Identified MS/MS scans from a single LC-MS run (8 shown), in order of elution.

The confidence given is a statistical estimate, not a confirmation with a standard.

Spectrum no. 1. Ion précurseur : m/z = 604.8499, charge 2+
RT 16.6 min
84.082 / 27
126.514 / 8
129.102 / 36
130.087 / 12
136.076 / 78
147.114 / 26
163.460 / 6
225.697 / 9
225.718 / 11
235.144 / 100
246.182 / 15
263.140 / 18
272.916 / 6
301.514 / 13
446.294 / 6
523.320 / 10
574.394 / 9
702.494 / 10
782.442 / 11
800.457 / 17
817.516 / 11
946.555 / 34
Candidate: YVEDKKTVVK, confident
Matched peaks: 147.114 y1 +K | 246.182 y2 +V | 446.294 y4 +TV | 574.394 y5 +K | 702.494 y6 +K | 817.516 y7 +D | 946.555 y8 +E | 523.320 y9²⁺ +V | 263.140 b2 +YV | 129.102 y1-H2O | 130.087 y1-NH3 | 235.144 a2 | 84.082 imm K-NH3 | 136.076 imm Y

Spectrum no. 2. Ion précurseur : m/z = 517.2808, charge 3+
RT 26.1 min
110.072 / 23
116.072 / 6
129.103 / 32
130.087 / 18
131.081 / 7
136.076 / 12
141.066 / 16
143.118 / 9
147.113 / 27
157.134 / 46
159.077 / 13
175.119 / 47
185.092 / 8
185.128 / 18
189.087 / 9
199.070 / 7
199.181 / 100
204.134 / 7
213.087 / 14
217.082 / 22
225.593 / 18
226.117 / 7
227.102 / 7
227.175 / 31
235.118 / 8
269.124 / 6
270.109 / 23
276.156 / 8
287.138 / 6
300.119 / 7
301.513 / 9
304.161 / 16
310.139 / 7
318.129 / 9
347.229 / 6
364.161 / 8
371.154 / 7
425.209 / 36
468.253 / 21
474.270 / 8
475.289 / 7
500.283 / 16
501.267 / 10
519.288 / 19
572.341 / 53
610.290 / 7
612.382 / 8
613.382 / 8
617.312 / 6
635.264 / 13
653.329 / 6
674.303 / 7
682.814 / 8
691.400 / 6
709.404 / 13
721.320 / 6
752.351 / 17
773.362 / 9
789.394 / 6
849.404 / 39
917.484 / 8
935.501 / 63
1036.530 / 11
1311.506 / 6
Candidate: LLASETPEHPQTVK, confident
Matched peaks: 147.113 y1 +K | 347.229 y3 +TV | 475.289 y4 +Q | 572.341 y5 +P | 709.404 y6 +H | 935.501 y8 +PE | 468.253 y8²⁺ | 227.175 b2 +LL | 129.103 y1-H2O | 130.087 y1-NH3 | 917.484 y8-H2O | 653.329 y12-H2O²⁺ | 199.181 a2 | 300.119 internal-SET-H2O | 318.129 internal-SET | 364.161 internal-PEH | 110.072 imm H

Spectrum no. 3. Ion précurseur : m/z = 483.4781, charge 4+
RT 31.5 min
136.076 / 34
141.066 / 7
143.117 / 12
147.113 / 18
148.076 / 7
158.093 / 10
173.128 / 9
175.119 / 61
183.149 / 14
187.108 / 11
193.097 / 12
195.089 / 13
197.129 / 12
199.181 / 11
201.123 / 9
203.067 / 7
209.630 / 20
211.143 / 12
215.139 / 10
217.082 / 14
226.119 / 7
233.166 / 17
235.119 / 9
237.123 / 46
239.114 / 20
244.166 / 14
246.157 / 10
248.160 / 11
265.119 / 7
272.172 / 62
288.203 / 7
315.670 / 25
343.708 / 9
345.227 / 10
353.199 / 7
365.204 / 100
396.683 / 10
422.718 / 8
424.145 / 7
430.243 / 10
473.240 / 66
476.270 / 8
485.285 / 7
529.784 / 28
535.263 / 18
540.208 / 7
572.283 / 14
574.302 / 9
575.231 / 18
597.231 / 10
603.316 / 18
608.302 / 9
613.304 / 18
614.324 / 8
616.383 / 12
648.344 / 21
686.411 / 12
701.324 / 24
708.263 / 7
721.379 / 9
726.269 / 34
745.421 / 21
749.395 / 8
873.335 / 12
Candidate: THGEDGEFITDVPDRSR, confident
Matched peaks: 175.119 y1 +R | 209.630 y3²⁺ +RS | 315.670 y5²⁺ +PD | 365.204 y6²⁺ +V | 422.718 y7²⁺ +D | 473.240 y8²⁺ +T | 529.784 y9²⁺ +I | 603.316 y10²⁺ +F | 239.114 b2 +TH | 540.208 b5 +GED | 597.231 b6 +G | 726.269 b7 +E | 873.335 b8 +F | 158.093 y1-NH3 | 613.304 y5-NH3 | 708.263 b7-H2O | 195.089 internal-HG | 197.129 internal-VP | 215.139 internal-IT | 217.082 internal-TD

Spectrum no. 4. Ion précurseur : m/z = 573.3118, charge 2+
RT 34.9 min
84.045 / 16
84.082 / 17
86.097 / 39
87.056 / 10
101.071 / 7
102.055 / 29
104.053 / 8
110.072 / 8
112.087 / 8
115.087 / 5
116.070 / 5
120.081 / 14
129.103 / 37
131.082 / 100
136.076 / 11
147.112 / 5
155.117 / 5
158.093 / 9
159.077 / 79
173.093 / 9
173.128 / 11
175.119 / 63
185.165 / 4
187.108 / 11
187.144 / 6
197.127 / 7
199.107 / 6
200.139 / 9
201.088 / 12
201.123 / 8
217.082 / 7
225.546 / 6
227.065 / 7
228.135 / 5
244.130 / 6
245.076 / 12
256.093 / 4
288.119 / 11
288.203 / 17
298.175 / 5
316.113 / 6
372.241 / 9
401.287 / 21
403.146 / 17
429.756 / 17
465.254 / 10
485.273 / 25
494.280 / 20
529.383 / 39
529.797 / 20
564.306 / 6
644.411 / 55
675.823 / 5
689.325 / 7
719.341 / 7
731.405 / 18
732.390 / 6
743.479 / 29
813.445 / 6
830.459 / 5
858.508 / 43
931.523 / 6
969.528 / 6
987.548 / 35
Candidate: SAEDVDKLLR, confident
Matched peaks: 175.119 y1 +R | 288.203 y2 +L | 401.287 y3 +L | 529.383 y4 +K | 644.411 y5 +D | 743.479 y6 +V | 372.241 y6²⁺ | 858.508 y7 +D | 429.756 y7²⁺ | 987.548 y8 +E | 494.280 y8²⁺ | 529.797 y9²⁺ +A | 159.077 b2 +SA | 288.119 b3 +E | 403.146 b4 +D | 158.093 y1-NH3 | 485.273 y8-H2O²⁺ | 131.082 a2 | 564.306 prec-H2O²⁺ | 173.093 internal-AE-CO | 201.088 internal-AE | 217.082 internal-ED-CO | 227.065 internal-ED-H2O | 244.130 internal-DK | 245.076 internal-ED | 316.113 internal-AED | 84.045 imm E-H2O | 84.082 imm K-NH3 | 86.097 imm L/I | 102.055 imm E | 112.087 imm R-NH3

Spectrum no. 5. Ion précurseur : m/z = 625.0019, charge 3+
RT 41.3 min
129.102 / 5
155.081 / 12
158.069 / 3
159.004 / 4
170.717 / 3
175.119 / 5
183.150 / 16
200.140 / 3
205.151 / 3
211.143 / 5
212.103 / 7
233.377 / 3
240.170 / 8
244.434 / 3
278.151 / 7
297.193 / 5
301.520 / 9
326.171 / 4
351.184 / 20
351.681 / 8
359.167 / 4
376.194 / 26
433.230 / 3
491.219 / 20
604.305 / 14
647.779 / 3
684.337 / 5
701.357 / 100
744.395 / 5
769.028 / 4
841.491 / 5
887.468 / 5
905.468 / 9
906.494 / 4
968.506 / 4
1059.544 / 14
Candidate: KATLTTTMGPGIPLDSNR, fairly confident
Matched peaks: 175.119 y1 +R | 376.194 y3 +SN | 491.219 y4 +D | 604.305 y5 +L | 701.357 y6 +P | 351.184 y6²⁺ | 968.506 y9 +PGI | 200.140 b2 +KA | 905.468 b9 | 1059.544 b11 +PG | 359.167 y3-NH3 | 684.337 y6-NH3 | 887.468 b9-H2O | 155.081 internal-GP | 183.150 internal-IP-CO | 211.143 internal-IP | 212.103 internal-GPG | 326.171 internal-PLD

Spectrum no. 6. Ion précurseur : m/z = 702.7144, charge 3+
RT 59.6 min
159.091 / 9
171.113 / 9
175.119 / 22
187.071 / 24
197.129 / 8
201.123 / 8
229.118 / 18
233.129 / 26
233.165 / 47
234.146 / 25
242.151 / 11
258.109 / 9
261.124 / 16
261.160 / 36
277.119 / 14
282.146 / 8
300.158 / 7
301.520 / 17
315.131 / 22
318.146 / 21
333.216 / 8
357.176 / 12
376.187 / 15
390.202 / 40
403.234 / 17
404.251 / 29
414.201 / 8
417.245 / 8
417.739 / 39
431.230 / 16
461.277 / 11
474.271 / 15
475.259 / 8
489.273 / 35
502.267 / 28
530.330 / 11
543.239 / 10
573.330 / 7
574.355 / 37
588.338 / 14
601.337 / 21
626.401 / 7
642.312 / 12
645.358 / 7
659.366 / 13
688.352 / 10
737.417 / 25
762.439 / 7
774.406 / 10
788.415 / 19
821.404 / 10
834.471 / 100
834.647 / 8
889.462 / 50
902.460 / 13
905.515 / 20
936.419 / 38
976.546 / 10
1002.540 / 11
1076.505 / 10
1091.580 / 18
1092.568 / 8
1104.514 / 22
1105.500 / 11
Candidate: LFEVVGEQIDAAPYGIAVSK, confident
Matched peaks: 234.146 y2 +SK | 333.216 y3 +V | 404.251 y4 +A | 574.355 y6 +GI | 737.417 y7 +Y | 834.471 y8 +P | 417.739 y8²⁺ | 905.515 y9 +A | 976.546 y10 +A | 1091.580 y11 +D | 261.160 b2 +LF | 390.202 b3 +E | 489.273 b4 +V | 588.338 b5 +V | 645.358 b6 +G | 774.406 b7 +E | 902.460 b8 +Q | 233.165 a2 | 461.277 a4 | 171.113 internal-GI | 187.071 internal-GE | 201.123 internal-EV-CO | 229.118 internal-EV | 233.129 internal-PY-CO | 242.151 internal-QI | 258.109 internal-EQ | 261.124 internal-PY | 277.119 internal-FE | 300.158 internal-IDA | 315.131 internal-GEQ | 318.146 internal-PYG | 357.176 internal-QID | 376.187 internal-FEV | 414.201 internal-VGEQ | 431.230 internal-PYGI | 475.259 internal-FEVV | 502.267 internal-PYGIA | 601.337 internal-PYGIAV

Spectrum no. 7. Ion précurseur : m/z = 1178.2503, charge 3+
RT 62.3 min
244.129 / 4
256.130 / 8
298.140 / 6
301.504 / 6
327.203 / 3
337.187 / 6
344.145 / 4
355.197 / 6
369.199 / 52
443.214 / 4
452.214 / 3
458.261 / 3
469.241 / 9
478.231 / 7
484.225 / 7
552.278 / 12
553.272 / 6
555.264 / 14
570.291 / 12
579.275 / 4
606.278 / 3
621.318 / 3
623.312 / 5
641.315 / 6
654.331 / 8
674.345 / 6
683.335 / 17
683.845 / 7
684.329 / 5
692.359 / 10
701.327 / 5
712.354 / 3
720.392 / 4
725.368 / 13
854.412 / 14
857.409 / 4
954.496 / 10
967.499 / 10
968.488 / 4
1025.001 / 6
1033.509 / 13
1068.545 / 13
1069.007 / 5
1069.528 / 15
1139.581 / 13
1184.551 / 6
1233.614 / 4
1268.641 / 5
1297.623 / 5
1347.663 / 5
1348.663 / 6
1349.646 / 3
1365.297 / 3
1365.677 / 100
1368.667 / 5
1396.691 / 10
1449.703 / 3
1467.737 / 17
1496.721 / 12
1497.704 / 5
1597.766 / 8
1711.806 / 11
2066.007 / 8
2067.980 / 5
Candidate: AYKDTLYVDDLVAPGTVNTMPEATLEAVADHGR, confident
Matched peaks: 369.199 y3 +HGR | 484.225 y4 +D | 555.264 y5 +A | 654.331 y6 +V | 725.368 y7 +A | 854.412 y8 +E | 967.499 y9 +L | 1068.545 y10 +T | 1139.581 y11 +A | 570.291 y11²⁺ | 1268.641 y12 +E | 1365.677 y13 +P | 683.335 y13²⁺ | 1496.721 y14 +M | 1597.766 y15 +T | 1711.806 y16 +N | 2066.007 y20 | 1033.509 y20²⁺ | 1069.007 y21²⁺ +A | 478.231 b4 | 579.275 b5 +T | 692.359 b6 +L | 954.496 b8 +YV | 1069.528 b9 +D | 1184.551 b10 +D | 1297.623 b11 +L | 1396.691 b12 +V | 1467.737 b13 +A | 968.488 b18²⁺ | 1347.663 y13-H2O | 1348.663 y13-NH3 | 1025.001 y20-NH3²⁺ | 674.345 b6-H2O | 469.241 b8-NH3²⁺ | 244.129 internal-KD | 256.130 internal-PGT | 298.140 internal-PEA | 344.145 internal-DDL | 355.197 internal-PGTV | 443.214 internal-VDDL | 458.261 internal-KDTL | 641.315 internal-PEATLE

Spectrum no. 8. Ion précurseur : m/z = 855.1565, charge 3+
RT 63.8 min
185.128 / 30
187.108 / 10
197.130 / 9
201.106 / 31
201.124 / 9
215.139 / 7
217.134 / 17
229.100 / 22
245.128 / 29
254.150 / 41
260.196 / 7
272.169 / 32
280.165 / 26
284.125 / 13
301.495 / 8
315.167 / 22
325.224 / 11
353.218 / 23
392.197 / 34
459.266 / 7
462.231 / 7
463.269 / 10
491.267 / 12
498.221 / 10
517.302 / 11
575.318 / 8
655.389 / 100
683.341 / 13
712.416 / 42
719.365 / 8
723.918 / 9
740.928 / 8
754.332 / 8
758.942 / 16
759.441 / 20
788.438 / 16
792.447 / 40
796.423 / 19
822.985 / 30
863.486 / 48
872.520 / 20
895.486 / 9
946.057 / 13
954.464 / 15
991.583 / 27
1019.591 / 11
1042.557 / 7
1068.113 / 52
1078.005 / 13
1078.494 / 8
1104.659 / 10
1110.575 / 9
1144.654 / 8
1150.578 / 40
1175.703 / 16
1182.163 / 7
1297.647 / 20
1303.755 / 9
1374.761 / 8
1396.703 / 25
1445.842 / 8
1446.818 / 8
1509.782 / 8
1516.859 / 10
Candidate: LSPMPFFVKAAAQALKAHPVVNAR, fairly confident
Matched peaks: 459.266 y4 | 655.389 y6 +PV | 792.447 y7 +H | 863.486 y8 +A | 991.583 y9 +K | 1104.659 y10 +L | 1175.703 y11 +A | 1303.755 y12 +Q | 1445.842 y14 +AA | 1516.859 y15 +A | 758.942 y15²⁺ | 822.985 y16²⁺ +K | 872.520 y17²⁺ +V | 946.057 y18²⁺ +F | 1019.591 y19²⁺ +F | 1068.113 y20²⁺ +P | 1182.163 y22²⁺ +PM | 201.124 b2 +LS | 280.165 b3-H2O | 392.197 internal-PFF | 491.267 internal-PFFV | 759.441 y15²⁺ M+1

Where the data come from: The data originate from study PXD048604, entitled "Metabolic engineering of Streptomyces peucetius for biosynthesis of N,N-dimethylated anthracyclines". This sample is of Streptomyces peucetius subsp. caesius origin. The sample was digested using trypsin. MS/MS on Q Exactive HF, fragmentation by HCD.